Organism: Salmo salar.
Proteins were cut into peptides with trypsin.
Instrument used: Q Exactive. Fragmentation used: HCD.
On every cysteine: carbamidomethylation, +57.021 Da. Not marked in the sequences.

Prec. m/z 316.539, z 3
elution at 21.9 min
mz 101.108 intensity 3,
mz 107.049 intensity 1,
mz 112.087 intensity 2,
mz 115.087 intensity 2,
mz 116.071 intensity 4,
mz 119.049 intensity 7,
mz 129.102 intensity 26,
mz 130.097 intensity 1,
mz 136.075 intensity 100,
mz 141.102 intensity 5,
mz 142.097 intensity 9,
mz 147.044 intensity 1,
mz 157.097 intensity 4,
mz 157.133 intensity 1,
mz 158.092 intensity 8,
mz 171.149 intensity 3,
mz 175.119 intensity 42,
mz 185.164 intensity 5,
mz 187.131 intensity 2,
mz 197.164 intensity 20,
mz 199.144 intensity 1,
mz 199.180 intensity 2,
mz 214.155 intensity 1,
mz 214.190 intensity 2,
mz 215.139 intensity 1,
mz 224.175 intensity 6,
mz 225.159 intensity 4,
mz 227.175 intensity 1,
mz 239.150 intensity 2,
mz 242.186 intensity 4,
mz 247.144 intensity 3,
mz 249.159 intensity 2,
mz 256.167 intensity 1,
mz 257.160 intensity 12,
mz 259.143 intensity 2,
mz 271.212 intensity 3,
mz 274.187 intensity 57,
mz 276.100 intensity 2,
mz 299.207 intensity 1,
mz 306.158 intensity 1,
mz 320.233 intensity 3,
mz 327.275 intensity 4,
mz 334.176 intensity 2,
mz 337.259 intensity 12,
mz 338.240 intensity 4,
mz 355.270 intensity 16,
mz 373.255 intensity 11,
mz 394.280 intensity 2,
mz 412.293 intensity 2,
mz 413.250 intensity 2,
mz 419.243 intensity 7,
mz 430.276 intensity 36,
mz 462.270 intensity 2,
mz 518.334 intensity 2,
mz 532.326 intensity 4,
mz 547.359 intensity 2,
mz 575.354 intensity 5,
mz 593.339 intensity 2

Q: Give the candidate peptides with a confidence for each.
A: KLLYGVVR - 0.99

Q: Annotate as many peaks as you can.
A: 175.12 y1 | 274.19 y2 | 373.26 y3 | 187.13 y3^2+ | 430.28 y4 | 593.34 y5 | 242.19 b2 | 355.27 b3 | 518.33 b4 | 575.35 b5 | 158.09 y1-NH3 | 257.16 y2-NH3 | 413.25 y4-NH3 | 224.18 b2-H2O | 225.16 b2-NH3 | 337.26 b3-H2O | 338.24 b3-NH3 | 101.11 a1 | 214.19 a2 | 327.28 a3 | 547.36 a5 | 129.10 internal GV-CO | 157.10 internal GV | 171.15 internal VV-CO | 199.14 internal VV | 199.18 internal LL-CO | 227.18 internal LL | 256.17 internal GVV | 334.18 internal LYG | 112.09 Imm-R-NH3 | 136.08 Imm-Y

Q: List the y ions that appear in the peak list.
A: y1, y2, y3, y4 and y5.

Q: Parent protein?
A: Albumin 1 (alb1, P21848), residues 550 to 557 (not unique: other genes encoding it, 1).

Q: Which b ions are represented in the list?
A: b2, b3, b4 and b5.

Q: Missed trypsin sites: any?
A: Yes, 1; the enzyme did not cut after K1.